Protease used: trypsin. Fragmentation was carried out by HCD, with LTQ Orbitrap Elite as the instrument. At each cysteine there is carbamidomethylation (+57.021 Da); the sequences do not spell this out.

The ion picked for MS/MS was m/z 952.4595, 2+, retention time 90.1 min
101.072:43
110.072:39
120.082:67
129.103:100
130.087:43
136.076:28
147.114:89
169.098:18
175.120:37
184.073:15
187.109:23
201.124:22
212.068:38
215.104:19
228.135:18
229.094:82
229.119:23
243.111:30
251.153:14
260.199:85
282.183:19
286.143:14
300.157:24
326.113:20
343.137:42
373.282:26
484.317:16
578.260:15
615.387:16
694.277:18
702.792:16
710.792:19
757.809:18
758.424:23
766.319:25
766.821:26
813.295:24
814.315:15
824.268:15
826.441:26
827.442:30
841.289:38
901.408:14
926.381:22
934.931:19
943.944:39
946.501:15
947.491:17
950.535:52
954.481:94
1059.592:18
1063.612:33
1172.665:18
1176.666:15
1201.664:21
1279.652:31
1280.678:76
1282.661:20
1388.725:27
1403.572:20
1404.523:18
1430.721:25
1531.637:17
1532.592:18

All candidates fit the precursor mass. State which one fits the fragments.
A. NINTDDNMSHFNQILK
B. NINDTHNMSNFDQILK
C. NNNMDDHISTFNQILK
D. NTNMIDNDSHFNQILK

(C)

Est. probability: 99%
Peak labels: 101.07 is imm. Q; 110.07 is imm. H; 120.08 is imm. F; 129.10 is y1-H2O; 130.09 is y1-NH3; 147.11 is y1; 201.12 is internal-IS; 212.07 is b2-NH3; 229.09 is b2; 243.11 is internal-NQ; 251.15 is internal-HI; 260.20 is y2; 326.11 is b3-NH3; 343.14 is b3; 373.28 is y3; 484.32 is y4-NH3; 615.39 is y5; 757.81 is b13-NH3++; 766.32 is b13++; 766.82 is b13++ 13C; 813.30 is a7; 824.27 is b7-NH3; 841.29 is b7; 943.94 is precursor-NH3++; 950.54 is y8; 1063.61 is y9; 1403.57 is b12; 1430.72 is y12; 1531.64 is b13